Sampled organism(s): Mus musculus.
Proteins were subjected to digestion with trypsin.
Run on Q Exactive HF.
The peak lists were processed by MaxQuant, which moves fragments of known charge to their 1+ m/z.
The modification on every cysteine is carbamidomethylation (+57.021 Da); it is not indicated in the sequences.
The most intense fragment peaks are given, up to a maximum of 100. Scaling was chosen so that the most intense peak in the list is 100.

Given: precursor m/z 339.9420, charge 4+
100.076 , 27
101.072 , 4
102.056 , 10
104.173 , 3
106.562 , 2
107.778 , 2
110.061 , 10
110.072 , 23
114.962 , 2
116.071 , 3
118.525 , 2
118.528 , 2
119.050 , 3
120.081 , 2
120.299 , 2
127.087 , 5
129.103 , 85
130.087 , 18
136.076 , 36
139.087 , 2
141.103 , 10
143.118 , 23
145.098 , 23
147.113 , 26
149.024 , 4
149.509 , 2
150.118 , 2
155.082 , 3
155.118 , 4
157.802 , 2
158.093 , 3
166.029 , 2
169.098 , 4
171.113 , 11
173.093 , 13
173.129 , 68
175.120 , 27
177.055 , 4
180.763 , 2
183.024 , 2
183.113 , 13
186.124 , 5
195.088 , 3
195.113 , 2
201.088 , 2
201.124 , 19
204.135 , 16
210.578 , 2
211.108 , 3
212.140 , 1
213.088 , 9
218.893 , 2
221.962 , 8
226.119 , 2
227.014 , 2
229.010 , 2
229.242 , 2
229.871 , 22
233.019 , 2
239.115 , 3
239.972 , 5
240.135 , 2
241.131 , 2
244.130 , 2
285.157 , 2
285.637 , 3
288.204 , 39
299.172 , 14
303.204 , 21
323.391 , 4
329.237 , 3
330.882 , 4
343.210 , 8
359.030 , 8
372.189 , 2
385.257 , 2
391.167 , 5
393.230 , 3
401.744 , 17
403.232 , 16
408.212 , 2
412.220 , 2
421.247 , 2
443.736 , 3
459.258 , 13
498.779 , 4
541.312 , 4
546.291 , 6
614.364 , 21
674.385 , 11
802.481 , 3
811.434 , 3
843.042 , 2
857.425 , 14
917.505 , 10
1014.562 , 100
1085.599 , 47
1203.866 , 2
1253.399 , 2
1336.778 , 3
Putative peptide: ATVAPDKKQDVGK
Estimated probability: 99%
Mods: none
Chemical formula: C58H101N17O20
Monoisotopic mass: 1355.7409 Da
Explained intensity: 43%
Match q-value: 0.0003
Protein: Bifunctional glutamate/proline--tRNA ligase (Eprs1, Q8CGC7)
Taxon: Mus musculus
Observed mass: 1355.739 Da
Assigned peaks: y9 (1014.562); y1-H2O (129.103); y10 (1085.599); y1 (147.113); a2 (145.098); y3 (303.204); y1-NH3 (130.087); y7²⁺ (401.744); y2 (204.135); b2 (173.093); y8²⁺ (459.258); y6 (674.385); y8 (917.505); y5 (546.291); y2-H2O (186.124); Q immonium (101.072); y9-H2O²⁺ (498.779); y7 (802.481); b2-H2O (155.082); y7-NH3²⁺ (393.230); KQD internal (372.189); APDK internal (412.220); KKQ internal (385.257)